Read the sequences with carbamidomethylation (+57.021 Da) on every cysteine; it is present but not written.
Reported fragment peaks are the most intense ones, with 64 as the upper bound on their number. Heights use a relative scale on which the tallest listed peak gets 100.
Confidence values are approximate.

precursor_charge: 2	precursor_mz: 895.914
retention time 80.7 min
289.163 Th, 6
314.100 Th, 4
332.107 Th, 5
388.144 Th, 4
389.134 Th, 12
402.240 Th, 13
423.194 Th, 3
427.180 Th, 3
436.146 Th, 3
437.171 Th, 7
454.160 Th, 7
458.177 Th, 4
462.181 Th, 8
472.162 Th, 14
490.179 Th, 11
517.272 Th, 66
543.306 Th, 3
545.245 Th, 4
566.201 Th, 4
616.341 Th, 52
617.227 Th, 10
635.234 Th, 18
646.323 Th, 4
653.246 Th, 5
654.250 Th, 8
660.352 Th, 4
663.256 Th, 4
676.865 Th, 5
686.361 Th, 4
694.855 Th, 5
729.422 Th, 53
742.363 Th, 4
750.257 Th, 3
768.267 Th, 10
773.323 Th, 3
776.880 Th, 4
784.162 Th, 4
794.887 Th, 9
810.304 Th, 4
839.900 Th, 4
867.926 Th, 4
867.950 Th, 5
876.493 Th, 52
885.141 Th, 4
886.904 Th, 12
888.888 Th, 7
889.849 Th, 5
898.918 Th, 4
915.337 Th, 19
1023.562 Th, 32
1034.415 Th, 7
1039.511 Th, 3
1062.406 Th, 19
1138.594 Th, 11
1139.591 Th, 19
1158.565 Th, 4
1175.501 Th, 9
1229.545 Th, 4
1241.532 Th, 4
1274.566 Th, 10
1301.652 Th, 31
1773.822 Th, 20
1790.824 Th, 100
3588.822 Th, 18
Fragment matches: 289.163 [y2 +NR]; 402.240 [y3 +L]; 517.272 [y4 +D]; 616.341 [y5 +V]; 729.422 [y6 +L]; 876.493 [y7 +F]; 1023.562 [y8 +F]; 1138.594 [y9 +D]; 1301.652 [y10 +Y]; 794.887 [y13 2+ +EGT]; 332.107 [b3 +N[+0.9840]SE]; 389.134 [b4 +G]; 490.179 [b5 +T]; 653.246 [b6 +Y]; 768.267 [b7 +D]; 915.337 [b8 +F]; 1062.406 [b9 +F]; 1175.501 [b10 +L]; 1274.566 [b11 +V]; 314.100 [b3-H2O]; 472.162 [b5-H2O]; 635.234 [b6-H2O]; 750.257 [b7-H2O]; 462.181 [a5]; 1034.415 [a9]; 886.904 [precursor-H2O 2+]; 1790.824 [precursor]
Match: N[+0.9840]SEGTYDFFLVDLNR
ID confidence: confident, 99%
PTMs: deamidation on N1
Matched intensity: 74%
Precursor neutral mass: 1789.813 Da
Order not shown by the fragments: N1-S2, N14-R15

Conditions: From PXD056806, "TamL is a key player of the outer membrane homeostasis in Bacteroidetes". The origin of the sample is Flavobacterium johnsoniae. The sample: medium: CYE medium. Protein cleavage by trypsin. Recorded on timsTOF Pro.